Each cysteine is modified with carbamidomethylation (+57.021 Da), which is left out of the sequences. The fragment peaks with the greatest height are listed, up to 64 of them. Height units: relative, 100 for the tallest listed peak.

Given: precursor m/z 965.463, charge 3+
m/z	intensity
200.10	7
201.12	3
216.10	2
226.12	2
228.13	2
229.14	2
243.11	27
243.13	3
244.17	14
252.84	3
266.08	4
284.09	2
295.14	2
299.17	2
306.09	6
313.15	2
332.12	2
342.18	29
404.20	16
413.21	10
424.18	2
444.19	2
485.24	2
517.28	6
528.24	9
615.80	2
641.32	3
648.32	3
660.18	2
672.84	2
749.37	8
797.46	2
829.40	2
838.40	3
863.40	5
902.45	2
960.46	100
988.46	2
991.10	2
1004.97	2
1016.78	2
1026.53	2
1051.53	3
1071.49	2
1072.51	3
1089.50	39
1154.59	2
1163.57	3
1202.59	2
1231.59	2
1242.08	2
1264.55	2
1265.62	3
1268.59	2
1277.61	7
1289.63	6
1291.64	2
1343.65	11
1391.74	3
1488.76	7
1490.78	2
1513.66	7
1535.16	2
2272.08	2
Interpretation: (carb)-AQVADINTMDKLFDSIEPNTMLCPK
Estimated confidence: very likely
Modified residues: carbamylation on the N-terminus
Calculated mass: 2893.3660 Da
Backbone bonds with an ion: 17 of 24
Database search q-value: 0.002
Annotation: 201.12 -> int SI | 216.10 -> int NT | 228.13 -> int QV | 243.11 -> b2+ | 243.13 -> int IE | 244.17 -> y2+ | 295.14 -> int PNT-H2O | 299.17 -> int QVA | 313.15 -> int PNT | 342.18 -> b3+ | 404.20 -> y3+ | 413.21 -> b4+ | 444.19 -> int PNTM | 517.28 -> y4+ | 528.24 -> b5+ | 615.80 -> b11++ | 641.32 -> b6+ | 648.32 -> y5+ | 749.37 -> y6+ | 838.40 -> b8-H2O+ | 863.40 -> y7+ | 960.46 -> y8+ | 1071.49 -> y9-H2O+ | 1089.50 -> y9+ | 1202.59 -> y10+ | 1268.59 -> y22-NH3++ | 1289.63 -> y11+ | 1343.65 -> b12+

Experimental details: Species sampled: Nematostella vectensis. The digesting enzyme was trypsin. Analysis was carried out on Q Exactive. Multiply charged fragments may be listed at their singly charged m/z, since the data were charge-deconvoluted.